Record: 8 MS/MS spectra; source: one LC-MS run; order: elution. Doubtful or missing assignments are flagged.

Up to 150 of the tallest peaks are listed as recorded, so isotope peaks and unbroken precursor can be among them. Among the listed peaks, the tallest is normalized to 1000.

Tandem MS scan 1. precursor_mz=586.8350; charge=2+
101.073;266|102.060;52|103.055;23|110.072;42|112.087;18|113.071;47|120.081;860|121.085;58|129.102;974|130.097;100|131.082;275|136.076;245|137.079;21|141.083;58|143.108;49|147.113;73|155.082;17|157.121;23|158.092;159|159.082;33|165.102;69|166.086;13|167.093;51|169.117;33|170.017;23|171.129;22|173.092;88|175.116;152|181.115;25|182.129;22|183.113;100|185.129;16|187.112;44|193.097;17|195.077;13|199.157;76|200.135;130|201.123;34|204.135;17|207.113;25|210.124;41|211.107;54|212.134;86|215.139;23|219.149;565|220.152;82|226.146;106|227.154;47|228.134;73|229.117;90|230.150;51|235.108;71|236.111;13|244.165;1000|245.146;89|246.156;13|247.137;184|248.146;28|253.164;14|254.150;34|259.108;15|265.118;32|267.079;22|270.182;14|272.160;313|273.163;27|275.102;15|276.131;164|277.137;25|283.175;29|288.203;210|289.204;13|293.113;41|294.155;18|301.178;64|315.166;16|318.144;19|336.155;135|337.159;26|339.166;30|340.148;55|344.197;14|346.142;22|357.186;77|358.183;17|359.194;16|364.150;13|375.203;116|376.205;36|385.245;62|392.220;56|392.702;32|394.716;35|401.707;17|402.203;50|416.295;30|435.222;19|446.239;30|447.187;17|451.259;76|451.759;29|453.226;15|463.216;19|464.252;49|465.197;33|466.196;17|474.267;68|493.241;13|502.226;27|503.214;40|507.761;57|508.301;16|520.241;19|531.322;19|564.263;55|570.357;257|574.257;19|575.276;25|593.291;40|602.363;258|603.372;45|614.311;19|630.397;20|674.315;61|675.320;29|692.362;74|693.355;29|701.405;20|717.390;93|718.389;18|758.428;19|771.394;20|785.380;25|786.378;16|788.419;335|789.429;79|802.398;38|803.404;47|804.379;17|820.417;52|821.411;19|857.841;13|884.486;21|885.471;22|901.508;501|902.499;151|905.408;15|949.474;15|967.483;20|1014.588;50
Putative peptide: (+57.02)-TLLADKGEIR
Confidence: favoured
Other candidates: none close
Assignments: 112.087 [Imm-R-NH3]; 131.082 [a1]; 158.092 [y1-NH3]; 175.116 [y1]; 244.165 [a2]; 254.150 [b2-H2O]; 272.160 [b2]; 273.163 [b2 isotope]; 288.203 [y2]; 289.204 [y2 isotope]; 315.166 [int. ADK]; 359.194 [y6++]; 385.245 [b3]; 394.716 [y7++]; 451.259 [y8++]; 451.759 [y8++ isotope]; 474.267 [y4]; 602.363 [y5]; 603.372 [y5 isotope]; 717.390 [y6]; 718.389 [y6 isotope]; 771.394 [y7-NH3]; 788.419 [y7]; 789.429 [y7 isotope]; 884.486 [y8-NH3]; 885.471 [b8]; 901.508 [y8]; 1014.588 [y9]

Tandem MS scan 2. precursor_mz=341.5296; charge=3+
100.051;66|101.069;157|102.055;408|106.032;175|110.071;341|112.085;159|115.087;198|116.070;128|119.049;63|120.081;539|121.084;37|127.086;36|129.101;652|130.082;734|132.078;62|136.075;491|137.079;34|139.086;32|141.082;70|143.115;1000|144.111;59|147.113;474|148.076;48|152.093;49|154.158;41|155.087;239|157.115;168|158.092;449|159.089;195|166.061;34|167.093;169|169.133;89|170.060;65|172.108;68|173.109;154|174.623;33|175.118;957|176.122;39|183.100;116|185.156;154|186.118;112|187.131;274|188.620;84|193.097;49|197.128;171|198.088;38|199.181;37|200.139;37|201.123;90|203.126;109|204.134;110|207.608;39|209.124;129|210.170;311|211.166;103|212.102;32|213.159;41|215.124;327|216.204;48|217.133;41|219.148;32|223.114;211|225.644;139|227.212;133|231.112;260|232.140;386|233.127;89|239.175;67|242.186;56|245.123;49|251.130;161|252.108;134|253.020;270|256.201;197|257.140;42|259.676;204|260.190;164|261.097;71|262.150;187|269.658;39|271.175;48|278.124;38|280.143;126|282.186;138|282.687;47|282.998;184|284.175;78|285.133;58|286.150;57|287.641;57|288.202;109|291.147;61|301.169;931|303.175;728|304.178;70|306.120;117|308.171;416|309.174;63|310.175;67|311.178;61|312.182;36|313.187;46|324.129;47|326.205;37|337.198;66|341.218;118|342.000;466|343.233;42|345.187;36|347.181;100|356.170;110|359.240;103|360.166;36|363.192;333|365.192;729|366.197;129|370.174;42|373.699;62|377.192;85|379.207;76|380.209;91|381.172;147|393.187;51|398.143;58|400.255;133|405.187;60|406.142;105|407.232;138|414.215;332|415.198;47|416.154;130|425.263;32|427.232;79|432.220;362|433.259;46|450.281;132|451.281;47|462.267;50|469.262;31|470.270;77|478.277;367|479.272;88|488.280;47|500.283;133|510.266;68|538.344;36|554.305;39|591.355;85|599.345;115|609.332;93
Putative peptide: IH(+57.02)GLLEAGR
Confidence: uncertain
Other candidates: (+57.02)-IHGLLEAGR (outside chance)
Positional isomers that this scan does not fully resolve.
Assignments, assuming the first: 102.055 [Imm-E]; 110.071 [Imm-H]; 152.093 [y3++]; 158.092 [y1-NH3]; 175.118 [y1]; 176.122 [y1 isotope]; 183.100 [b3++]; 207.608 [y4-H2O++]; 232.140 [y2]; 286.150 [y3-NH3]; 303.175 [y3]; 304.178 [y3 isotope]; 308.171 [b2]; 309.174 [b2 isotope]; 337.198 [a3]; 347.181 [b3-H2O]; 365.192 [b3]; 366.197 [b3 isotope]; 415.198 [y4-NH3]; 432.220 [y4]; 450.281 [a4]; 451.281 [a4 isotope]; 478.277 [b4]; 591.355 [b5]

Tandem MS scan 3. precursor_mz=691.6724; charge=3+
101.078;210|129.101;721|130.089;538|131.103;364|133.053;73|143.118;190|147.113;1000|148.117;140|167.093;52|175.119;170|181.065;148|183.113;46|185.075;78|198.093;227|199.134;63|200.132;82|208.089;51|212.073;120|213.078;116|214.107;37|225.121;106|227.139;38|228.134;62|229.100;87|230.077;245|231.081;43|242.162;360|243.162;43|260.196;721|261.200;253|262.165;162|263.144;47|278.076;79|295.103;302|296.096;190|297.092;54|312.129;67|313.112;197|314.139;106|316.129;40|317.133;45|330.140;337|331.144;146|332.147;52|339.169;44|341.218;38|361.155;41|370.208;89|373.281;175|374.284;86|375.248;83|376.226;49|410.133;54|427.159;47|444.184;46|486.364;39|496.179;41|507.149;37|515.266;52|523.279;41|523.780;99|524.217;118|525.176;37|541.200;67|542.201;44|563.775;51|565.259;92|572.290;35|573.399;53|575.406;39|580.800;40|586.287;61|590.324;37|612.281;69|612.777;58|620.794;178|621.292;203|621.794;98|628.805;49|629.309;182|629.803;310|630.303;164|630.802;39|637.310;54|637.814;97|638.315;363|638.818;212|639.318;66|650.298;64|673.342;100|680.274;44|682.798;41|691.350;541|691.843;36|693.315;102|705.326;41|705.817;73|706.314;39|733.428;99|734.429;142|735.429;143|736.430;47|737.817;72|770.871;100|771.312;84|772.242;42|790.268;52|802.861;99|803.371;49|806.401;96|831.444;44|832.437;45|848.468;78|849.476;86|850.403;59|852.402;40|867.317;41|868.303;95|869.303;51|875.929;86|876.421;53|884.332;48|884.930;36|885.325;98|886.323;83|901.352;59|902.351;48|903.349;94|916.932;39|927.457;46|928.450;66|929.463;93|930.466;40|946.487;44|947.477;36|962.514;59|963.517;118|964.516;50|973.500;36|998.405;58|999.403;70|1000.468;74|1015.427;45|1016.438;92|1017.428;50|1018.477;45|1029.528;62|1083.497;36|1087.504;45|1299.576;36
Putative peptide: LQQVLQM(+15.99)ESH(+57.02)IQSTSDR
Confidence: uncertain
Other candidates: none close
Assignments: 175.119 [y1]; 225.121 [b2-NH3]; 370.208 [b3]; 565.259 [y5]; 693.315 [y6]; 737.817 [y12-NH3++]; 770.871 [y13-CH4SO++]; 802.861 [y13++]; 806.401 [y7]; 852.402 [y14++]; 1000.468 [y8]; 1087.504 [y9]

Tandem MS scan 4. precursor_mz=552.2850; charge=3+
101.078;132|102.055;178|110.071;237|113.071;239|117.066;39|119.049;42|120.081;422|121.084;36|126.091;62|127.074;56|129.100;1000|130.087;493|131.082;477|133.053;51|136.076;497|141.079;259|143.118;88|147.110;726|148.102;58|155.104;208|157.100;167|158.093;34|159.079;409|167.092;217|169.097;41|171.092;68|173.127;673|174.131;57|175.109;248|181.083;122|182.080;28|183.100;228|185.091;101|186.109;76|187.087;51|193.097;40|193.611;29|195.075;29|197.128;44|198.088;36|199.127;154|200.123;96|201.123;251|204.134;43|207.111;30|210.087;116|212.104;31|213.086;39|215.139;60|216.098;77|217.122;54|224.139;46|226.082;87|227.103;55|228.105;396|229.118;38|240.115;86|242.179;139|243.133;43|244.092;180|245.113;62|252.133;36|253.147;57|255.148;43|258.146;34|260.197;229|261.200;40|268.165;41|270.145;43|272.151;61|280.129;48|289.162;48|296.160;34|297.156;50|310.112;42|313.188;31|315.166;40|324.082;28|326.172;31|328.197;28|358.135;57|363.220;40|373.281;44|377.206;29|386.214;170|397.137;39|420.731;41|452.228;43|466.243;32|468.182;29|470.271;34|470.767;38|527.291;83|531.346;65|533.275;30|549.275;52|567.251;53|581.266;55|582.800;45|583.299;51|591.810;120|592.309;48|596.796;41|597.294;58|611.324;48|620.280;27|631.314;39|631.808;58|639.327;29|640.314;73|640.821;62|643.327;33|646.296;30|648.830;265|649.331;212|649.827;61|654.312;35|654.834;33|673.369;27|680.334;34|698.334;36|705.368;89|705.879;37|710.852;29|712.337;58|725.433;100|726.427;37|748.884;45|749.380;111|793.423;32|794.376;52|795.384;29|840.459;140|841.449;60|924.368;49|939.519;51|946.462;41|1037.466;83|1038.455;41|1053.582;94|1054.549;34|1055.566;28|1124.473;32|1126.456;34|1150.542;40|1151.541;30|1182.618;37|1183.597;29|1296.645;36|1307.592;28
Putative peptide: ASSLNENVDH(+57.02)SALLK
Confidence: probable
Other candidates: none close
Mass error: +0.6 ppm | Bonds covered: 11 of 14 | Protein match: Neurabin-2 (PPP1R9B, Q96SB3) | Taxon: Homo sapiens | Residues the ladder does not order: A1-S2, S11-A12, L14-K15
Assignments: 102.055 [Imm-E]; 110.071 [Imm-H]; 130.087 [y1-NH3]; 131.082 [a2]; 159.079 [b2]; 260.197 [y2]; 261.200 [y2 isotope]; 297.156 [int. SLN-H2O]; 315.166 [int. SLN]; 358.135 [int. NEN]; 363.220 [y6++]; 373.281 [y3]; 420.731 [y7++]; 466.243 [int. H(+57.02)SAL]; 468.182 [int. DH(+57.02)SA]; 470.271 [y8++]; 527.291 [y9++]; 531.346 [y5]; 582.800 [y10-H2O++]; 583.299 [y10-NH3++]; 591.810 [y10++]; 592.309 [y10++ isotope]; 640.314 [y11-NH3++]; 640.821 [y11-NH3++ isotope]; 648.830 [y11++]; 649.331 [y11++ isotope]; 649.827 [y11++ 2nd isotope]; 698.334 [b13++]; 705.368 [y12++]; 725.433 [y6]; 748.884 [y13++]; 840.459 [y7]; 939.519 [y8]; 1053.582 [y9]; 1182.618 [y10]; 1296.645 [y11]

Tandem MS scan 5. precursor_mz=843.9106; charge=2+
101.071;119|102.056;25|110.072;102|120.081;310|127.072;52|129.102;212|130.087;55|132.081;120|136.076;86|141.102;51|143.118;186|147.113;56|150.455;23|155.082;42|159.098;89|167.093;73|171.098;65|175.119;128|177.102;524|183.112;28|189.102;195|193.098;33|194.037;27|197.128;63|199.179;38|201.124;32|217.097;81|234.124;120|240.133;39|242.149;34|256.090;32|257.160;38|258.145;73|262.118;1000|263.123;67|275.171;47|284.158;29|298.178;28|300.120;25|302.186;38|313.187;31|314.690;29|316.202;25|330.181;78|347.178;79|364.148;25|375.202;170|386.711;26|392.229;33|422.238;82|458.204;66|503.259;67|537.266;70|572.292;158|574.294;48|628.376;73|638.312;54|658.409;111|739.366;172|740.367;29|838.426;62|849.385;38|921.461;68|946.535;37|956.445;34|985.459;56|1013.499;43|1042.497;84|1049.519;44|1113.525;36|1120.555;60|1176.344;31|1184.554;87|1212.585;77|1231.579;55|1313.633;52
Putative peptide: (+57.02)-FGIQAQM(+15.99)VTTDFQK
Confidence: favoured
Other candidates: none close
Assignments: 101.071 [Imm-Q]; 120.081 [Imm-F]; 129.102 [y1-H2O]; 130.087 [y1-NH3]; 147.113 [y1]; 177.102 [a1]; 183.112 [int. VT-H2O]; 201.124 [int. VT]; 234.124 [a2]; 242.149 [int. IQ]; 257.160 [y2-H2O]; 258.145 [y2-NH3]; 262.118 [b2]; 263.123 [b2 isotope]; 275.171 [y2]; 313.187 [int. IQA]; 364.148 [int. TDF]; 375.202 [b3]; 422.238 [y3]; 503.259 [b4]; 537.266 [y4]; 574.294 [b5]; 638.312 [y5]; 739.366 [y6]; 740.367 [y6 isotope]; 838.426 [y7]; 849.385 [b7]; 921.461 [y8-CH4SO]; 985.459 [y8]; 1049.519 [b9]; 1113.525 [y9]; 1120.555 [y10-CH4SO]; 1184.554 [y10]

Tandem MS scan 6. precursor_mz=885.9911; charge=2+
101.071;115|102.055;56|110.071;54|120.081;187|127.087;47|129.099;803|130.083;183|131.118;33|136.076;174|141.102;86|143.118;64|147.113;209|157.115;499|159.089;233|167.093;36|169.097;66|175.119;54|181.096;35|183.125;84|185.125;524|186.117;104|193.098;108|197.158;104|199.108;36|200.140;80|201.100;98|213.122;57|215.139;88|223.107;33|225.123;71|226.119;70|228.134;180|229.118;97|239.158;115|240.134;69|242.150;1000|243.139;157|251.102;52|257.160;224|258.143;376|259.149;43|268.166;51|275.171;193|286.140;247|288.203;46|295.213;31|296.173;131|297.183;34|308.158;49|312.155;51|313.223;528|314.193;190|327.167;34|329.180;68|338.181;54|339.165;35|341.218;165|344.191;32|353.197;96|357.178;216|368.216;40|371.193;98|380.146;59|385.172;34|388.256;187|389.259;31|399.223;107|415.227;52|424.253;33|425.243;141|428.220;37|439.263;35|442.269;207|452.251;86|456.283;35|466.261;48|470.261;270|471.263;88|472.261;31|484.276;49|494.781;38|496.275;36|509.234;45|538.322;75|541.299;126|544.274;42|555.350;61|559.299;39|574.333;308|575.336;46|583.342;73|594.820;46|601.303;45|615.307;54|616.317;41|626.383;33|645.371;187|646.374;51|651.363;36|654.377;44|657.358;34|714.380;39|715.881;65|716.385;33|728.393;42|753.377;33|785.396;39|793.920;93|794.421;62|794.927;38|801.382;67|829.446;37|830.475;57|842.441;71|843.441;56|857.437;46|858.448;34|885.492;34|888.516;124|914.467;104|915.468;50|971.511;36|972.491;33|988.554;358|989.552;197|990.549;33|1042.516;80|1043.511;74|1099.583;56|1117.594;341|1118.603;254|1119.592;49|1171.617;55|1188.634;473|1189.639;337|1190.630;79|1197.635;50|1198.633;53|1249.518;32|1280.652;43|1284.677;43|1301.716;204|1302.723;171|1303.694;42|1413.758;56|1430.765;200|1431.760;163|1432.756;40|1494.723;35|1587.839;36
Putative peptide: LAGVELAETGK(+57.02)AWLQK
Confidence: favoured
Other candidates: none close
Assignments: 101.071 [Imm-Q]; 102.055 [Imm-E]; 147.113 [y1]; 159.089 [Imm-W]; 185.125 [b2]; 228.134 [int. AGV]; 229.118 [int. VE]; 242.150 [b3]; 257.160 [y2-H2O]; 258.143 [y2-NH3]; 259.149 [y2-NH3 isotope]; 275.171 [y2]; 286.140 [int. GVE]; 313.223 [a4]; 341.218 [b4]; 344.191 [int. TGK(+57.02)]; 357.178 [int. AGVE]; 388.256 [y3]; 389.259 [y3 isotope]; 399.223 [int. GVEL]; 415.227 [int. TGK(+57.02)A]; 452.251 [b5-H2O]; 470.261 [b5]; 471.263 [b5 isotope]; 494.781 [y8++]; 555.350 [a6]; 559.299 [y9++]; 574.333 [y4]; 575.336 [y4 isotope]; 583.342 [b6]; 594.820 [y10++]; 626.383 [a7]; 645.371 [y5]; 646.374 [y5 isotope]; 651.363 [y11++]; 654.377 [b7]; 715.881 [y12++]; 716.385 [y12++ isotope]; 793.920 [y14++]; 794.421 [y14++ isotope]; 794.927 [y14++ 2nd isotope]; 829.446 [y15++]; 830.475 [y6]; 988.554 [y8]; 989.552 [y8 isotope]; 990.549 [y8 2nd isotope]; 1099.583 [y9-H2O]; 1117.594 [y9]; 1118.603 [y9 isotope]; 1171.617 [y10-NH3]; 1188.634 [y10]; 1189.639 [y10 isotope]; 1197.635 [b12]; 1198.633 [b12 isotope]; 1284.677 [y11-NH3]; 1301.716 [y11]; 1302.723 [y11 isotope]; 1430.765 [y12]; 1431.760 [y12 isotope]; 1432.756 [y12 2nd isotope]

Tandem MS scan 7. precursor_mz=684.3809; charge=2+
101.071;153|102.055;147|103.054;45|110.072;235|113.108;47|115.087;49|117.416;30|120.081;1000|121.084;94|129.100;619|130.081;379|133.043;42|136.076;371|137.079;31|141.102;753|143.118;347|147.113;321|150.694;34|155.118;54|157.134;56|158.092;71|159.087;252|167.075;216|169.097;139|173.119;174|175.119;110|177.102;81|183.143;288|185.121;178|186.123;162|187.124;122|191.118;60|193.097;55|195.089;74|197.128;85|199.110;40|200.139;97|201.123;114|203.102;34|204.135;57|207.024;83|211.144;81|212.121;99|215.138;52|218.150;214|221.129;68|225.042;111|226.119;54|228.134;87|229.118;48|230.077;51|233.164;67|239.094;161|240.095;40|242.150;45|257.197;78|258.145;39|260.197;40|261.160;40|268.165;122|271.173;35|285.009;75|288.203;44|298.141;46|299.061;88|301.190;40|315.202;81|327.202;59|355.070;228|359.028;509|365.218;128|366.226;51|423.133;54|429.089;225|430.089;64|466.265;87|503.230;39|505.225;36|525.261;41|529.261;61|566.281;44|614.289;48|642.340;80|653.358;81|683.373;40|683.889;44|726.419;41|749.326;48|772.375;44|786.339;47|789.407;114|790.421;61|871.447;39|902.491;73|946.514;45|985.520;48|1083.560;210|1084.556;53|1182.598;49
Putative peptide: K(+57.02)VEDLFLTFAK
Confidence: outside chance
Other candidates: (+57.02)-KVEDLFLTFAK (outside chance); KVE(+57.02)DLFLTFAK (outside chance); KVED(+57.02)LFLTFAK (outside chance)
Positional isomers that this scan does not fully resolve.
Assignments, assuming the first: 102.055 [Imm-E]; 120.081 [Imm-F]; 121.084 [Imm-F isotope]; 147.113 [y1]; 200.139 [y2-H2O]; 201.123 [y2-NH3]; 218.150 [y2]; 257.197 [a2]; 268.165 [b2-NH3]; 365.218 [y3]; 466.265 [y4]; 505.225 [int. EDLF]; 529.261 [b4]; 642.340 [b5]; 726.419 [y6]; 772.375 [b6-NH3]; 789.407 [b6]; 902.491 [b7]; 985.520 [b8-H2O]; 1083.560 [y9]; 1084.556 [y9 isotope]

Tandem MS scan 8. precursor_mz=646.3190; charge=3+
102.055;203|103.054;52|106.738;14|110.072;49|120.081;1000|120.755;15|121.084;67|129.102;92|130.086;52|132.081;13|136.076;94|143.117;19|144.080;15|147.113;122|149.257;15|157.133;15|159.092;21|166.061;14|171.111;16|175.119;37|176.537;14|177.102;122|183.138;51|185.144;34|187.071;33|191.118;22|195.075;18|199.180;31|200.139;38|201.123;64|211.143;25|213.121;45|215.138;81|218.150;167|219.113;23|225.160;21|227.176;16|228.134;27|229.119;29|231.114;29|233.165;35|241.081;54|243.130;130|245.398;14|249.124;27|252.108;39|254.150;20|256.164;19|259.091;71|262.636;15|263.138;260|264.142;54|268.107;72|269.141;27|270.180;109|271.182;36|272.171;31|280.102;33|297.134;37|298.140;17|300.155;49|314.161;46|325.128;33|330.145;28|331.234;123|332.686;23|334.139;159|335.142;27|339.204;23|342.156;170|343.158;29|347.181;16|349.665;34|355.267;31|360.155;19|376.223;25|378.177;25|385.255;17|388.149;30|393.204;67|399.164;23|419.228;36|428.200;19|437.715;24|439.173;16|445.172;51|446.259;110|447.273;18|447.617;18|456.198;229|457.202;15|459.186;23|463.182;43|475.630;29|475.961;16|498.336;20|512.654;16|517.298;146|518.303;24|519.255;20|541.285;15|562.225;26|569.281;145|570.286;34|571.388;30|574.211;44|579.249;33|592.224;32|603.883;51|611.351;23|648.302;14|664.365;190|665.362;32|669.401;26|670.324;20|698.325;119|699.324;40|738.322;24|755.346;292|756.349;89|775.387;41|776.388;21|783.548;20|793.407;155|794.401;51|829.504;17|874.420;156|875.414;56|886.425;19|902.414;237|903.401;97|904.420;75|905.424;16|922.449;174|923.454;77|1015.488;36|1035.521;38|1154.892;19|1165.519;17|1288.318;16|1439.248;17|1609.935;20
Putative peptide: (+57.02)-FHNLEGFLEEFADIAK
Confidence: uncertain
Other candidates: FH(+57.02)NLEGFLEEFADIAK (outside chance)
Positional isomers that this scan does not fully resolve.
Assignments, assuming the first: 102.055 [Imm-E]; 110.072 [Imm-H]; 120.081 [Imm-F]; 121.084 [Imm-F isotope]; 129.102 [y1-H2O]; 130.086 [y1-NH3]; 147.113 [y1]; 177.102 [a1]; 187.071 [int. EG]; 191.118 [int. FA-CO]; 200.139 [y2-H2O]; 201.123 [y2-NH3]; 218.150 [y2]; 219.113 [int. FA]; 228.134 [int. NL]; 229.119 [int. DI]; 241.081 [int. EE-H2O]; 252.108 [int. HN]; 259.091 [int. EE]; 300.155 [int. LEG]; 314.161 [a2]; 331.234 [y3]; 332.686 [y6++]; 334.139 [int. EGF]; 335.142 [int. EGF isotope]; 342.156 [b2]; 343.158 [b2 isotope]; 349.665 [b5++]; 378.177 [b6++]; 428.200 [a3]; 439.173 [b3-NH3]; 446.259 [y4]; 456.198 [b3]; 457.202 [b3 isotope]; 463.182 [int. EFAD]; 517.298 [y5]; 518.303 [y5 isotope]; 541.285 [a4]; 569.281 [b4]; 570.286 [b4 isotope]; 664.365 [y6]; 670.324 [a5]; 698.325 [b5]; 699.324 [b5 isotope]; 738.322 [b6-NH3]; 755.346 [b6]; 756.349 [b6 isotope]; 793.407 [y7]; 874.420 [a7]; 902.414 [b7]; 922.449 [y8]; 923.454 [y8 isotope]

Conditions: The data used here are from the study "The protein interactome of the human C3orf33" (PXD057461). Source species: Homo sapiens. Recorded for this sample: strain: U2OS; material: cells; genotype: stable expression of 3xFlag-tagged C3orf33; treatment: anti-Flag affinity purification; medium: DMEM high glucose with 10% FBS; extract: anti-Flag bead eluate (3xFlag peptide competition). Digest: trypsin. Spectra from Q Exactive.